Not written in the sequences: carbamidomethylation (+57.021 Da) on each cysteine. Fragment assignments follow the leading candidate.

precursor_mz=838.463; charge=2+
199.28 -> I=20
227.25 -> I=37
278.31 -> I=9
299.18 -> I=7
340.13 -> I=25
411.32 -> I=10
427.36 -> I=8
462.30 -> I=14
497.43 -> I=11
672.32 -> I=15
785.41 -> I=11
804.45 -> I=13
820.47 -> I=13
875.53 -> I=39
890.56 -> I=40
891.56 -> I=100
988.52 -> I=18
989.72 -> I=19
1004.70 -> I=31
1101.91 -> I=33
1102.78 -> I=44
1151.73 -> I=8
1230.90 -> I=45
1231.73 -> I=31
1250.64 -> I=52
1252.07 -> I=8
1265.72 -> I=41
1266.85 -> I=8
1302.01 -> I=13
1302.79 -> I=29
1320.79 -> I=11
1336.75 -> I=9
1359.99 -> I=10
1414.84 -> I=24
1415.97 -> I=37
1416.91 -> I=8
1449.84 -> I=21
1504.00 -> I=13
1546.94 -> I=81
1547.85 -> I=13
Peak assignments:
y2: 278.31
y11: 1231.73
y13: 1449.84
b2: 227.25
c4: 462.30
c13: 1415.97
b4-H2O: 427.36
a2: 199.28
a8: 875.53
y12 or c12: 1302.79
c14 or z14: 1546.94
Possible identities:
- LLM(+15.99)ASKKDDPGIIMK [tentative]

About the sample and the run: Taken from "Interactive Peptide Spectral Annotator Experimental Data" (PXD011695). The study's record names Saccharomyces cerevisiae and Mus musculus. Experimental condition: method: EThcD fragmentation. Peptides were generated by digestion with trypsin. MS/MS fragmentation: EThcD. Fragment m/z values are accurate only to about 0.5.